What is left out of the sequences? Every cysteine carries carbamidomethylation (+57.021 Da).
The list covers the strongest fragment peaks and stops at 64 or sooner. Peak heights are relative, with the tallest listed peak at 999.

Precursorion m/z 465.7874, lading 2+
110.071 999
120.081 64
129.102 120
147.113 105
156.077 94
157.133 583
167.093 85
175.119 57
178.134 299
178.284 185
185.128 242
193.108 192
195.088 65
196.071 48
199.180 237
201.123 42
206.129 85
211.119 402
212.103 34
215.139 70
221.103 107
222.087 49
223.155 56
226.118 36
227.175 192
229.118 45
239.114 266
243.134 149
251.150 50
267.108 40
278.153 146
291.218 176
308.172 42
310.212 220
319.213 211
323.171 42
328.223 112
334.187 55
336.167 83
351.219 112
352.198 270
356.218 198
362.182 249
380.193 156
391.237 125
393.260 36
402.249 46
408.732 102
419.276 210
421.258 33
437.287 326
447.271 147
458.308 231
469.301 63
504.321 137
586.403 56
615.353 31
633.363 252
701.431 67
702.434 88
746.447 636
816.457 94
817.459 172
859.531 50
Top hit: ALLEIIMK
Certainty: high
Not ruled out: none
PTMs: none | Molecular formula: C43H79N9O11S | Matched intensity: 27% | Cleavages seen: 7 of 7 | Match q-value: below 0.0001 | Protein match: DnaJ homolog subfamily B member 14 (DNAJB14, Q8TBM8) | Species: Homo sapiens | Observed mass: 929.560 Da
Peaks accounted for: 129.102 = y1-H2O, 147.113 = y1, 157.133 = a2, 185.128 = b2, 278.153 = y2, 356.218 = internal LLE, 391.237 = y3, 469.301 = internal LLEI, 504.321 = y4, 615.353 = y5-H2O, 633.363 = y5, 746.447 = y6, 859.531 = y7

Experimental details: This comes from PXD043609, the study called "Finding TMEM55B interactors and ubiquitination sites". Sample from Homo sapiens. Conditions of this sample: strain: U2OS; material: cells; genotype: overexpression of TMEM55B-GFP; extract: GFP immunoprecipitation, gel bands. The digest was prepared with trypsin. Peptides were fragmented with HCD and the spectra were recorded on Orbitrap Fusion Lumos.